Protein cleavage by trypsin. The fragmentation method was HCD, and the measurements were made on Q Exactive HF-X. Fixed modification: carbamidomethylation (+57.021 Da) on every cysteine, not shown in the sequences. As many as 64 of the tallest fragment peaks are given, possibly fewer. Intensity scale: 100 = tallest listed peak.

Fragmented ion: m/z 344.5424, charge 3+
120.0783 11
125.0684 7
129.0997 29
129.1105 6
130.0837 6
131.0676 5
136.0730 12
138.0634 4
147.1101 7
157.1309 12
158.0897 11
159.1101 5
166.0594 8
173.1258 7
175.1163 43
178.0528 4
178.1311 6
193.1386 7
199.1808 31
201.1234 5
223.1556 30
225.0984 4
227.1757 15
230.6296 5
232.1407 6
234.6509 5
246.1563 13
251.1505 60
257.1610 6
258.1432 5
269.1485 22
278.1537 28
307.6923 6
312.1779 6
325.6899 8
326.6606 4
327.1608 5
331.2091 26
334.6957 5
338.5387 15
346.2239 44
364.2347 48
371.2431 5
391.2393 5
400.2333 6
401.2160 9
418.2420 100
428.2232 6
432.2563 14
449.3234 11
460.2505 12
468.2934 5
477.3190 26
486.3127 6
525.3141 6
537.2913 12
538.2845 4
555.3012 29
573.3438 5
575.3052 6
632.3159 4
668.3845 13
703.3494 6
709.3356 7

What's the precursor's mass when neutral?
Taking the proton mass 1.00728 off the m/z and then multiplying by 3 gives 1030.605 Da.

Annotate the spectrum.
y1+ 175.1163
y3+ 331.2091
y4+ 418.2420
y5+ 555.3012
y5++ 278.1537
y6+ 668.3845
y6++ 334.6957
y7++ 391.2393
b2+ 251.1505
b3+ 364.2347
b4+ 477.3190
b5++ 307.6923
y2-NH3+ 257.1610
y4-H2O+ 400.2333
y4-NH3+ 401.2160
y5-H2O+ 537.2913
y5-H2O++ 269.1485
y6-H2O++ 325.6899
b3-H2O+ 346.2239
a2+ 223.1556
a4+ 449.3234
precursor-H2O+++ 338.5387
internal LL-CO 199.1808
internal HS 225.0984
internal LL 227.1757

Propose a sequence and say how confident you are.
HLLIHSGVR (99%)

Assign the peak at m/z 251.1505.
The m/z 251.1505 peak is b2+, meaning the first 2 residues (HL), charge 1+.

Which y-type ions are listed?
y1, y3, y4, y5, y6 and y7.